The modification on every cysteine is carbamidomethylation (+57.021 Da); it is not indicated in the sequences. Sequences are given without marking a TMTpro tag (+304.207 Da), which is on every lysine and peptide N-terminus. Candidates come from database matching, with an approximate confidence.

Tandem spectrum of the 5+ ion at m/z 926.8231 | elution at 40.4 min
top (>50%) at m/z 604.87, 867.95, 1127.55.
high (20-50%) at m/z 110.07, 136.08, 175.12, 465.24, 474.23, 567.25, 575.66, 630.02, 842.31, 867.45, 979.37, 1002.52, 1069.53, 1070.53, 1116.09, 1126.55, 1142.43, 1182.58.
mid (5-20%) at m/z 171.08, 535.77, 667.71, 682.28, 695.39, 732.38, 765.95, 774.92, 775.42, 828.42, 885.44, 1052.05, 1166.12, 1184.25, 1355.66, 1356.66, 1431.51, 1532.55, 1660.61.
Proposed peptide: CPTLKPPQHGYLTCTSAGDNYGATCEYHCDGGYDR - highly likely, 90%
Calculated mass: 4629.0703 Da; Precursor mass error: +1.9 ppm; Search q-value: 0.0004; Source protein: Sushi repeat-containing protein SRPX2 (SRPX2, O60687); Position in protein: 264-298; Species: Homo sapiens; Order taken from the database: P2-K5, P6-Q8, H9-G10, T13-Y21, G22-A23, C25-E26, G31-D34
Assigned peaks: 110.07 is immonium H; 136.08 is immonium Y; 175.12 is y1; 465.24 is b1; 567.25 is y5; 575.66 is b10^3+; 604.87 is b5^2+; 630.02 is b11^3+; 667.71 is b12^3+; 682.28 is y6; 765.95 is b8^2+; 842.31 is y7; 979.37 is y8; 1142.43 is y9; 1431.51 is y11; 1532.55 is y12; 1660.61 is y14

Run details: The material is from Homo sapiens. The sample: material: aortic valve leaflet; extract: guanidine HCl extract, glycopeptide enriched (HILIC-Z); multiplexed groups: control valve, noncalcified and calcified regions of diseased valve, pooled reference. Enzyme: trypsin. Setup: Orbitrap Ascend, HCD.